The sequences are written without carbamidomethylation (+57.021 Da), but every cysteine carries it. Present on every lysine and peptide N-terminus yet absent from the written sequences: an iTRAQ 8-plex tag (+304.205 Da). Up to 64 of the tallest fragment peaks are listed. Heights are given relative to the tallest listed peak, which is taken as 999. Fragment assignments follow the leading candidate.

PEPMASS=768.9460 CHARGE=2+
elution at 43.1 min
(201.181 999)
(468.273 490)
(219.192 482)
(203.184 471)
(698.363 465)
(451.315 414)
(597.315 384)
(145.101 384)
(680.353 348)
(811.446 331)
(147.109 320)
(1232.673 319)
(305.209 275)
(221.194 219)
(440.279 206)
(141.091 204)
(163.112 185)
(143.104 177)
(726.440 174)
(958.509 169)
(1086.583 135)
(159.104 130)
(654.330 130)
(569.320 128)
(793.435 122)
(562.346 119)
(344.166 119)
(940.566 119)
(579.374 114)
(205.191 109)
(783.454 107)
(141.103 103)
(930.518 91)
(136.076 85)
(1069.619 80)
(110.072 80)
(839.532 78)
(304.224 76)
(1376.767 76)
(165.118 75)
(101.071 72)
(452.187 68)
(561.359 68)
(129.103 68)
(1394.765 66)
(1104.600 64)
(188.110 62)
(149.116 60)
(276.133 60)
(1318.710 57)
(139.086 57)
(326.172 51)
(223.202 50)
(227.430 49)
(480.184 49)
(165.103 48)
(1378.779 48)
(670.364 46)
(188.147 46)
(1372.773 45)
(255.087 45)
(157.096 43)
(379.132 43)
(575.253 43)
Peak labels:
101.071,immonium Q
136.076,immonium Y
305.209,intact tag
440.279,a1
451.315,y1
468.273,b1
561.359,y2-H2O
562.346,y2-NH3
569.320,a2
579.374,y2
597.315,b2
670.364,a3
680.353,b3-H2O
698.363,b3
726.440,y3
783.454,a4
793.435,b4-H2O
811.446,b4
839.532,y4
930.518,a5
940.566,y5
958.509,b5
1069.619,y6
Possible peptides:
  YETLFQK (prob. 99%)
Precursor error: -2.2 ppm
Matched intensity: 43%

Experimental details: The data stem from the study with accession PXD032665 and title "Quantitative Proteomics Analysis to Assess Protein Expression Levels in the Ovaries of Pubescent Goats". The sample originates from Capra hircus. Recorded for this sample: strain: Anhui white goat; material: ovary; itraq mix: prepubertal and pubertal ovaries. The sample was digested using trypsin. What were the spectra measured on? Q Exactive HF.